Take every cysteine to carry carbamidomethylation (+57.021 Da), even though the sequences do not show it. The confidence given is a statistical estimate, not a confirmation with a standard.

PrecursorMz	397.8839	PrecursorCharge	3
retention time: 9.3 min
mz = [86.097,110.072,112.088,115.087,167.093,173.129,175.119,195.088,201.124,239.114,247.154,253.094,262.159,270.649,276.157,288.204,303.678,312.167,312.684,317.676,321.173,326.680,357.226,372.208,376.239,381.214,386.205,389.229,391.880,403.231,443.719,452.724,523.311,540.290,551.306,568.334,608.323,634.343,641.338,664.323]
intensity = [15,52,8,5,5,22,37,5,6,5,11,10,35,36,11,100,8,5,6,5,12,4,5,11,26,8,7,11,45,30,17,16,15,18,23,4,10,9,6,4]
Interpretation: SLRGHTHDIR (prob. 0.99)
Mods: none; Molecular formula: C49H82N20O15; Calculated mass: 1190.6269 Da; Share of listed intensity explained: 79%; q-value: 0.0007; From protein: Uncharacterized protein (NITINOP_3307, A0A0S4KV49); Observed mass: 1190.630 Da; Residues the ladder does not order: S1-L2, G4-H5
Fragment ions: 288.204 = y2; 110.072 = imm(H); 391.880 = precursor-H2O(3+); 175.119 = y1; 270.649 = y4(2+); 403.231 = y3; 551.306 = b5; 173.129 = a2; 540.290 = y4; 443.719 = b8-H2O(2+); 452.724 = b8(2+); 86.097 = imm(L/I); 523.311 = a5; 321.173 = y5(2+); 276.157 = b5(2+); 253.094 = int HD; 634.343 = b6-H2O; 112.088 = imm(R-NH3); 386.205 = y3-NH3; 201.124 = b2; 641.338 = y5; 317.676 = b6-H2O(2+); 239.114 = int HT; 195.088 = int GH; 357.226 = b3; 167.093 = int GH-CO; 312.167 = y5-H2O(2+); 326.680 = b6(2+)

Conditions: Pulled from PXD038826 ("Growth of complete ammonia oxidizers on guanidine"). The analysed material came from Candidatus Nitrospira inopinata. The sample was digested using trypsin. Setup: Q Exactive HF, HCD.